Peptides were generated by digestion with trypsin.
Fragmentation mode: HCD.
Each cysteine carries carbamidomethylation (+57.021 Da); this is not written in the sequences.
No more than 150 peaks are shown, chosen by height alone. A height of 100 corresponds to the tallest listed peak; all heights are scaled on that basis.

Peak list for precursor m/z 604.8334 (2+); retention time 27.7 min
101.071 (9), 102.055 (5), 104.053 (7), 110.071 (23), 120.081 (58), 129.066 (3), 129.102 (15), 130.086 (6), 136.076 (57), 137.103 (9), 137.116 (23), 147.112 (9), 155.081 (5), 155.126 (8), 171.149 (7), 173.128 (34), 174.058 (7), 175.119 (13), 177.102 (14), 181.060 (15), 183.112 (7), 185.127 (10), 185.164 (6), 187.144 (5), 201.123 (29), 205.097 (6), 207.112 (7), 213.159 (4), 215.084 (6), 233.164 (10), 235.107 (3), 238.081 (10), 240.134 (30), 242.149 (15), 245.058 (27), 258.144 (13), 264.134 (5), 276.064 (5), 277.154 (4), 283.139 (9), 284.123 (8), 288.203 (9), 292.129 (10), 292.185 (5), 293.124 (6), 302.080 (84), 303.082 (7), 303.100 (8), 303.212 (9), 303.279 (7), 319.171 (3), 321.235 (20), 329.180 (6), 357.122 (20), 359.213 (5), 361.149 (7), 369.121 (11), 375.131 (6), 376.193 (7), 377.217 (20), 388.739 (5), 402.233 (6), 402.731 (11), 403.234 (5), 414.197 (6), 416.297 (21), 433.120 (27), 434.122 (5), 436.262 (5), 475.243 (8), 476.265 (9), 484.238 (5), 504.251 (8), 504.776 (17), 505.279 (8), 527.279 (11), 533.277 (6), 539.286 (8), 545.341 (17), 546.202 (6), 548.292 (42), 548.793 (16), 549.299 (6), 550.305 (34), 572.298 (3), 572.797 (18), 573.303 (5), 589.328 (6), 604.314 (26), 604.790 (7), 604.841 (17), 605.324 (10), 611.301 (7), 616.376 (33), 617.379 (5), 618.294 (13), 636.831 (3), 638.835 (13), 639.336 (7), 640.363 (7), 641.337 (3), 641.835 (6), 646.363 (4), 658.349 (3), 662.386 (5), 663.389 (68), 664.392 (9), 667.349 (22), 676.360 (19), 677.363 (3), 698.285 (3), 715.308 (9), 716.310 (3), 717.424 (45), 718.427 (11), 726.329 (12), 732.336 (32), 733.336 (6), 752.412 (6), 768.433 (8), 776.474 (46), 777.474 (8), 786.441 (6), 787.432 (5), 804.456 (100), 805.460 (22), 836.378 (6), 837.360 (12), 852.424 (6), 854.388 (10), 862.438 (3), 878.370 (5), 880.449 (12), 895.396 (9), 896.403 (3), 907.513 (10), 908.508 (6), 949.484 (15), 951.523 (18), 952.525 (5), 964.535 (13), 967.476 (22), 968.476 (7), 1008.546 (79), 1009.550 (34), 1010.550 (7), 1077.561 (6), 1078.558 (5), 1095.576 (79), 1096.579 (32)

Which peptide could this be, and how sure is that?
ISGFSTAEIRK - firm

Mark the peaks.
ion	m/z
immonium E	102.06
immonium F	120.08
y1-H2O	129.10
y1-NH3	130.09
y1	147.11
a2	173.13
b2-H2O	183.11
b2	201.12
b3-H2O	240.13
b3	258.14
internal SGF	292.13
y2	303.21
y6++	359.21
y7++	402.73
y7++ iso1	403.23
y3	416.30
y8++	476.27
y9++	504.78
y9++ iso1	505.28
y10-H2O++	539.29
y4	545.34
y10++	548.29
y10++ iso1	548.79
y10++ iso2	549.30
y5	616.38
y5 iso1	617.38
y6	717.42
y6 iso1	718.43
y7-H2O	786.44
y7-NH3	787.43
y7	804.46
y7 iso1	805.46
y8	951.52
y8 iso1	952.53
y9	1008.55
y9 iso1	1009.55
y9 iso2	1010.55
y10-H2O	1077.56
y10-H2O iso1	1078.56
y10	1095.58
y10 iso1	1096.58

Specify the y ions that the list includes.
y1, y2, y3, y4, y5, y6, y7, y8, y9 and y10.

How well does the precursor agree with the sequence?
The deviation from the calculated m/z of 604.8353 is -3.2 ppm.